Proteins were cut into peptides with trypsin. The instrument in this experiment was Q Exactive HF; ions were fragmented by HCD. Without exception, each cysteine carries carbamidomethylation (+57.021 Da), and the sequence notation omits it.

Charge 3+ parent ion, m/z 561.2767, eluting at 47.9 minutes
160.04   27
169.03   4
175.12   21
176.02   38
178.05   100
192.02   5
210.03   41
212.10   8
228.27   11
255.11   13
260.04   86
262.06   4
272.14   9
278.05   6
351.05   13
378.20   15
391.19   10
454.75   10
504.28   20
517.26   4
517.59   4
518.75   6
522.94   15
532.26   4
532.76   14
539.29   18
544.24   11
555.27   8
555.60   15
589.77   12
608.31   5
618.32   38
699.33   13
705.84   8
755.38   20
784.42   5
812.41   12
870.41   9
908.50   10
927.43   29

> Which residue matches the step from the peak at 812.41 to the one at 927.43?
It works out to 115.02, which fits aspartate (D) (residue mass 115.03).

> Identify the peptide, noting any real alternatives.
DRPGICLDHNLSER 0.99

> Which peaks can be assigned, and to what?
y1+ at 175.12, y3+ at 391.19, y4+ at 504.28, y5+ at 618.32, y6+ at 755.38, y6++ at 378.20, y7+ at 870.41, y12++ at 705.84, y13+++ at 522.94, b2+ at 272.14, b5+ at 539.29, b6+ at 699.33, b7+ at 812.41, b8+ at 927.43, b9++ at 532.76, b10++ at 589.77, b2-NH3+ at 255.11, parent-H2O+++ at 555.27, parent-NH3+++ at 555.60